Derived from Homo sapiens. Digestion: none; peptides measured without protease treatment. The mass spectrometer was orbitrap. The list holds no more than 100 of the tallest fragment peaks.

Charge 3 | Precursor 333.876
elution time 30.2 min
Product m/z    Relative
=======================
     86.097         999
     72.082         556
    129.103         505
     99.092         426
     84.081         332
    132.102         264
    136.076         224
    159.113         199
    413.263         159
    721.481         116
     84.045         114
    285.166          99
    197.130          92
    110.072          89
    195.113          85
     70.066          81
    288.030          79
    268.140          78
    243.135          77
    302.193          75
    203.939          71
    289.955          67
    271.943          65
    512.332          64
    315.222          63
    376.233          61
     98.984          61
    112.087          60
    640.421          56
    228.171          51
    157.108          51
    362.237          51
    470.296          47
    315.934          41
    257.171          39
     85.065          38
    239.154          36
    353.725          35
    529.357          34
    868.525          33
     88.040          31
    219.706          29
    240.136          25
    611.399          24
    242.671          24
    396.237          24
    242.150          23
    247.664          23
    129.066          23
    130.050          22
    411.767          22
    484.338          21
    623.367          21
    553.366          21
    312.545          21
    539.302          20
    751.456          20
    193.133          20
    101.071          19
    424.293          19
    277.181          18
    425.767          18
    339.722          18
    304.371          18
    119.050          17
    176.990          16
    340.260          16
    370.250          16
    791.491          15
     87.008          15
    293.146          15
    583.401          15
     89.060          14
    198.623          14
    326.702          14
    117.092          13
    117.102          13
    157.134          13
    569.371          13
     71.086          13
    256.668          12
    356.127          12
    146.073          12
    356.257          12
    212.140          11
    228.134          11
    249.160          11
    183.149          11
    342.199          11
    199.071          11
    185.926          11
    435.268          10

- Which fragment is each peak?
  132.102: y1 +L | 413.263: b3 +KQR | 512.332: b4 +V | 256.668: b4^2 | 611.399: b5 +V | 868.525: b7 +AW | 239.154: b2-H2O | 240.136: b2-NH3 | 396.237: b3-NH3 | 198.623: b3-NH3^2 | 247.664: b4-H2O^2 | 484.338: a4 | 583.401: a5 | 72.082: immonium V | 84.045: immonium Q-NH3 | 84.081: immonium K-NH3 | 86.097: immonium L/I | 101.071: immonium Q | 112.087: immonium R-NH3

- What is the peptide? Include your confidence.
  KQRVVAWL, probability 0.90

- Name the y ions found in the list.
  y1.